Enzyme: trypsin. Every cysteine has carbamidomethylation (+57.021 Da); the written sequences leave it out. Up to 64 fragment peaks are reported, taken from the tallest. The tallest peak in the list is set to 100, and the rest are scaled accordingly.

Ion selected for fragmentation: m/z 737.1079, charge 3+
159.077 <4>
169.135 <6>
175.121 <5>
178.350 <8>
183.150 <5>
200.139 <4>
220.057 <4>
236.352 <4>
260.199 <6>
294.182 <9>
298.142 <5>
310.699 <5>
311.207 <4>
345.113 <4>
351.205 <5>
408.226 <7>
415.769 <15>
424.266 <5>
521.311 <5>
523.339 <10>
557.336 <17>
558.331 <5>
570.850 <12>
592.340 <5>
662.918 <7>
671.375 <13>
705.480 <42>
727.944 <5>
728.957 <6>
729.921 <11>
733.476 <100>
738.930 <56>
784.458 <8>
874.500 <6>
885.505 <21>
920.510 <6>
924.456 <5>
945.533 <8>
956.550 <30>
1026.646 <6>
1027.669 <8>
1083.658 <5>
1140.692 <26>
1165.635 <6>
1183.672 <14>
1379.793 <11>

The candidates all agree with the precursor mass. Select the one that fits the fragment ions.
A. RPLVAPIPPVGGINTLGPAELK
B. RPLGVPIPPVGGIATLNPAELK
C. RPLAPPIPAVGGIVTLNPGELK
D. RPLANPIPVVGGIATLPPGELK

B fits best.

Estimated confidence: almost certain
Peak assignments:
ion	m/z
b3-H2O²⁺	175.121
y2	260.199
internal PPV	294.182
internal PAE	298.142
b6²⁺	310.699
internal PPVG	351.205
internal PPVGG	408.226
b8²⁺	415.769
b4	424.266
internal PPVGGI	521.311
b5	523.339
y5	557.336
b12²⁺	570.850
y12²⁺	592.340
b14²⁺	662.918
y6	671.375
a7	705.480
y15-H2O²⁺	729.921
b7	733.476
y15²⁺	738.930
y7	784.458
y8	885.505
y9	956.550
b10	1026.646
b11	1083.658
b12	1140.692
y12	1183.672
y14	1379.793